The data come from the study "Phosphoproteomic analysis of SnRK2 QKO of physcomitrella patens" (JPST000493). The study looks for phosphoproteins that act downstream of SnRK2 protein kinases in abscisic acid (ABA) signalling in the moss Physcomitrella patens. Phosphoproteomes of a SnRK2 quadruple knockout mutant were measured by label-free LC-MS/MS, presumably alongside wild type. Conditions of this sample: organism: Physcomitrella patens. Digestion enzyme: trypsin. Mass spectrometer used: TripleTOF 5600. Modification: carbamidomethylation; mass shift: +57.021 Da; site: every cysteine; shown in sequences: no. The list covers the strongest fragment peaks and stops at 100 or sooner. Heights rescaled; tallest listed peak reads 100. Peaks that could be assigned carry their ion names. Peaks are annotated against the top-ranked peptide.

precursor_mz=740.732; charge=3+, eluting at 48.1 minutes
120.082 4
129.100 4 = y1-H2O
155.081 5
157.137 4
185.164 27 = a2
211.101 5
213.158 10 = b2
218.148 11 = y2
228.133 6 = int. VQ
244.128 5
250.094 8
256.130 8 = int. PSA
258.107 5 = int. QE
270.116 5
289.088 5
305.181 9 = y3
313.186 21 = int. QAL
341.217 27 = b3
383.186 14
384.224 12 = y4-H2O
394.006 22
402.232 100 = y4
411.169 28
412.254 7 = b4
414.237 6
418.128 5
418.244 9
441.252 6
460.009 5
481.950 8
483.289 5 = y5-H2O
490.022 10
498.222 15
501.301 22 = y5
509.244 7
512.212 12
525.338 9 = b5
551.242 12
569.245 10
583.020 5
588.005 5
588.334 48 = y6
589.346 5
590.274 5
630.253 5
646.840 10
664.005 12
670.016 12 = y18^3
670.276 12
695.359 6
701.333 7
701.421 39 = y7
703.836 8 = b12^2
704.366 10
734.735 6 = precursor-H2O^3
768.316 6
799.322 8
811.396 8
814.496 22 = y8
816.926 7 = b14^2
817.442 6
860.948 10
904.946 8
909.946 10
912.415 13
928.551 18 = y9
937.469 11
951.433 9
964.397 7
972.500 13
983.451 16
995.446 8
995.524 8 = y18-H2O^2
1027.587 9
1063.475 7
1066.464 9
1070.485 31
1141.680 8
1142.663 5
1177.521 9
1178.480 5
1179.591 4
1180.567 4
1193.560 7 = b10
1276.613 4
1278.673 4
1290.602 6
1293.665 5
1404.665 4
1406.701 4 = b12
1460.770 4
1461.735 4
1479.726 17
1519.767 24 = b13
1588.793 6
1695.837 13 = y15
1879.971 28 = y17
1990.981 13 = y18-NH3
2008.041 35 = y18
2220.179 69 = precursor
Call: LVQALCQEHNVNLISVPSAK
Reliability: 99%
Modified residues: only the fixed ones
Share of listed intensity explained: 53%
Backbone bonds with an ion: 13 of 19
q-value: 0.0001
Neutral mass: 2219.174 Da